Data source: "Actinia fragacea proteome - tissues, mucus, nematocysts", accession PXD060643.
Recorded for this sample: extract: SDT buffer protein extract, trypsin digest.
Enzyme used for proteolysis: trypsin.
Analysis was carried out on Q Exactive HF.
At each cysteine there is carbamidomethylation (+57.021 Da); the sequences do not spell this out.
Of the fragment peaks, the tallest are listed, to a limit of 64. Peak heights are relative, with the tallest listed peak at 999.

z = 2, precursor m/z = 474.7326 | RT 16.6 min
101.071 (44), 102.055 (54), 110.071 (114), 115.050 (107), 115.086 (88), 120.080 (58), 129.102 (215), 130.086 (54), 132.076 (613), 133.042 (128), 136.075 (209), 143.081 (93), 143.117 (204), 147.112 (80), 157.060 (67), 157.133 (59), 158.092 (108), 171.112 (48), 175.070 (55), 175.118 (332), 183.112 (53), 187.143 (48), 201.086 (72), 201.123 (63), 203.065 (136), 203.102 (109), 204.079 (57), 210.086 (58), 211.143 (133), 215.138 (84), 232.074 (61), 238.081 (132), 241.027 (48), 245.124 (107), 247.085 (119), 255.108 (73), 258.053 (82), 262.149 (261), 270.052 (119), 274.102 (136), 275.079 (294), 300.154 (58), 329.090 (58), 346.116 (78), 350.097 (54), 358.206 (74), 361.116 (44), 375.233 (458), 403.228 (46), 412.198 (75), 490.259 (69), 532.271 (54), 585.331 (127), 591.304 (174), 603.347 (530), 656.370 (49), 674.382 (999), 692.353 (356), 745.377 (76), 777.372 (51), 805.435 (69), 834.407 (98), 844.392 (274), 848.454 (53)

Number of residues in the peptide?
The peptide is 8 residues long.

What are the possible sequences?
NCALSVRE
Confidence: 99%

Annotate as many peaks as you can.
y3 (403.228), y4 (490.259), y5 (603.347), y6 (674.382), y7 (834.407), b2 (275.079), b3 (346.116), y5-H2O (585.331), y6-H2O (656.370), b2-NH3 (258.053), b3-NH3 (329.090), a2 (247.085), E immonium (102.055), C(cam) immonium (133.042)

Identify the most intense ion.
It is y6 at m/z 674.382: the last 6 residues (ALSVRE), charge 1+.

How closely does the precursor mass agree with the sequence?
Taking 474.7320 as the calculated m/z, the error equals +1.2 ppm.

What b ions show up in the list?
b2 and b3.